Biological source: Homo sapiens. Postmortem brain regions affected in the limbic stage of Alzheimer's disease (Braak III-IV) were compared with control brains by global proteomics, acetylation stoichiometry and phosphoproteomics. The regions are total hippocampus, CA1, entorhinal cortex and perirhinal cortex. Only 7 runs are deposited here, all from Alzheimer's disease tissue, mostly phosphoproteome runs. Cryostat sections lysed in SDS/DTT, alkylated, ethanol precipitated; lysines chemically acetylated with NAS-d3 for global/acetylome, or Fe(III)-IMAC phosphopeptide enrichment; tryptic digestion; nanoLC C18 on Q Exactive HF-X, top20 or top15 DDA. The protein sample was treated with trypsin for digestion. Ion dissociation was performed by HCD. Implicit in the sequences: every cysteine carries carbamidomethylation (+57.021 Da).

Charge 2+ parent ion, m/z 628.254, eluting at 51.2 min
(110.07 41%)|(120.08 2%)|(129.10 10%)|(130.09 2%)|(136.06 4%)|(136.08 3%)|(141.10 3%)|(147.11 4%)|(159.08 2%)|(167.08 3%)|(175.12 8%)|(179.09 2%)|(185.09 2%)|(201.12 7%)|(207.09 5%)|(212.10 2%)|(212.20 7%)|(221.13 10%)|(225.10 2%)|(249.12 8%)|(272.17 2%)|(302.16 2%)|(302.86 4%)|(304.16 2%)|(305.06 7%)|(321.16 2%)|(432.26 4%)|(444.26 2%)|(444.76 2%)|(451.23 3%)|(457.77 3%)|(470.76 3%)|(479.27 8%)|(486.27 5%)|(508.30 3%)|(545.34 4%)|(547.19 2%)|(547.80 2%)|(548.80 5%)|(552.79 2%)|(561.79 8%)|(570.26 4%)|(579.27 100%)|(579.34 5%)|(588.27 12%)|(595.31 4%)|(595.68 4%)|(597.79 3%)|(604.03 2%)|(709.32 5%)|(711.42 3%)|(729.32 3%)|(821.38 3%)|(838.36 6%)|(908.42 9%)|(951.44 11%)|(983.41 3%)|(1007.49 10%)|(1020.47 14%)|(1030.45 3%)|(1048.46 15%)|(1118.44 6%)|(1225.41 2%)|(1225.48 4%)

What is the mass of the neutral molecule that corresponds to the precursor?
1254.493 Da, where the mass equals 2 times (m/z − 1.00728).

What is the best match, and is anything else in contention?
{"HS[Phospho]LEEEFER": "99%"}

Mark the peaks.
{"110.07": "imm. H", "120.08": "imm. F", "175.12": "y1", "207.09": "b2-H3PO4", "304.16": "y2", "305.06": "b2", "451.23": "y3", "547.19": "b4", "579.27": "prec-H3PO4++", "709.32": "y5", "838.36": "y6", "951.44": "y7", "983.41": "b8-H3PO4", "1020.47": "y8-H3PO4", "1118.44": "y8"}

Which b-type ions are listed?
b2 and b4.

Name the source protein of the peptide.
PEX5-related protein (PEX5L, Q8IYB4), residues 260 to 268.

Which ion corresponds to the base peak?
m/z 579.27: prec-H3PO4++, the whole peptide after loss of phosphoric acid.